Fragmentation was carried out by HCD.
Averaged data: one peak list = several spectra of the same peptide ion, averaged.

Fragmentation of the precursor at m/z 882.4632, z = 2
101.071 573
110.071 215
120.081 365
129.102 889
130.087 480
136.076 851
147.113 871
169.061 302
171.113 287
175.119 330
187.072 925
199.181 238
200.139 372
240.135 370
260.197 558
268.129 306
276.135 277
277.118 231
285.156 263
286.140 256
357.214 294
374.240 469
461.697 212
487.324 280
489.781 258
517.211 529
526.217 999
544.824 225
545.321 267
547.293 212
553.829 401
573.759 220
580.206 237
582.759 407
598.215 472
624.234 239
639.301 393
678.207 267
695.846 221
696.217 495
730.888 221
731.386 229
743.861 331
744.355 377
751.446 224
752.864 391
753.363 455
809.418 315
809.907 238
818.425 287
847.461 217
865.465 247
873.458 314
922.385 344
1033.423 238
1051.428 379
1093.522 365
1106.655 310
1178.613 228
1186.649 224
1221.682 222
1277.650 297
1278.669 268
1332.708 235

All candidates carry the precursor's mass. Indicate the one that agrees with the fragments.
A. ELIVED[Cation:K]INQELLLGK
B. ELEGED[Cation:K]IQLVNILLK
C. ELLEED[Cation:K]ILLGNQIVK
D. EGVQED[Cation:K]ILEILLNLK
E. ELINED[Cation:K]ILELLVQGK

Which one? D, EGVQED[Cation:K]ILEILLNLK. Matched b and y fragment ions: 1 for A, 2 for B, 3 for C, 10 for D and 1 for E.

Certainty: confident, 99%
Marked peaks: 147.113 -> y1+ | 260.197 -> y2+ | 374.240 -> y3+ | 487.324 -> y4+ | 1221.682 -> y10+ | 187.072 -> b2+ | 286.140 -> b3+ | 696.217 -> b6+ | 922.385 -> b8+ | 1051.428 -> b9+ | 129.102 -> y1-H2O+ | 130.087 -> y1-NH3+ | 357.214 -> y3-NH3+ | 1332.708 -> y11-H2O+ | 730.888 -> y12-H2O++ | 731.386 -> y12-NH3++ | 169.061 -> b2-H2O+ | 268.129 -> b3-H2O+ | 526.217 -> b5-NH3+ | 678.207 -> b6-H2O+ | 1033.423 -> b9-H2O+ | 873.458 -> precursor-H2O++ | 285.156 -> GVQ internal | 101.071 -> Imm-Q